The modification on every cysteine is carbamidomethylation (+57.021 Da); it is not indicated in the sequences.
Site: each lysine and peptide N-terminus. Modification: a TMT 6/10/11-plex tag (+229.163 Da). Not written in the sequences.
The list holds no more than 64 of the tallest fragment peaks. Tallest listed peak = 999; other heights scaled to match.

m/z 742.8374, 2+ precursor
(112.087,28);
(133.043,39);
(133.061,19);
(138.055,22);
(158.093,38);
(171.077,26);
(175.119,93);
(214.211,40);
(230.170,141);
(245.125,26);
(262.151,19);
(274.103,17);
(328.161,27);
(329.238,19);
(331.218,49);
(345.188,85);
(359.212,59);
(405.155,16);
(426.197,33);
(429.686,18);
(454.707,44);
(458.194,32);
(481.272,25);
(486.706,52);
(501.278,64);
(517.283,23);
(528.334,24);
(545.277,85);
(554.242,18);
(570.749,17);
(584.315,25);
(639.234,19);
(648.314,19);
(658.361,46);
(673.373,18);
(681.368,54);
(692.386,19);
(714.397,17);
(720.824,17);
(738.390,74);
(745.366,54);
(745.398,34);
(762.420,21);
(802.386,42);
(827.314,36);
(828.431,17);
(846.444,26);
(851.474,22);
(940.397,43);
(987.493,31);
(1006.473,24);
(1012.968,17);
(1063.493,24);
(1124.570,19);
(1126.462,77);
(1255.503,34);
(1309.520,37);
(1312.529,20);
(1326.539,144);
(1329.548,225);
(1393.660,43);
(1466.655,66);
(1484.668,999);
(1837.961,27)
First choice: EGELSTCGCSR
Confidence in the match: 99%
Next best: none
Formula: C54[13C]4H98N17[15N]O23S2
Mass error: +0.3 ppm
Bond coverage: 9 of 10
Order not fixed by the main ion series: G2-E3
What each peak is: y1 (175.119), y2 (262.151), y5 (639.234), y7 (827.314), y8 (940.397), y10 (1126.462), b1 (359.212), b3 (545.277), b4 (658.361), b5 (745.398), b6 (846.444), b7 (1006.473), b8 (1063.493), y1-NH3 (158.093), y2-NH3 (245.125), y3-NH3 (405.155), b6-H2O (828.431), a1 (331.218), a3 (517.283), precursor (1484.668), immonium R-NH3 (112.087), immonium C(cam) (133.043), tag ion (230.170)

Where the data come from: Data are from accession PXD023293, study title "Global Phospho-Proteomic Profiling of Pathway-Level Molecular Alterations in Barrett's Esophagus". organism=Homo sapiens. Pilot study mapping proteome and phosphoproteome changes in Barrett's esophagus lesions versus paired adjacent normal squamous tissue and biopsies from non-Barrett's patients. Two cohorts of ten biopsies each (discovery, deeply fractionated; validation, shallow) were TMT-multiplexed, with phosphopeptide enrichment. Experimental condition: material: esophageal biopsy; multiplexed: Barrett's esophagus, paired adjacent normal and non-Barrett's control biopsies. Enzyme: trypsin. Run on Q Exactive HF-X. Fragment m/z values are singly charged equivalents where a charge could be assigned, and as recorded otherwise.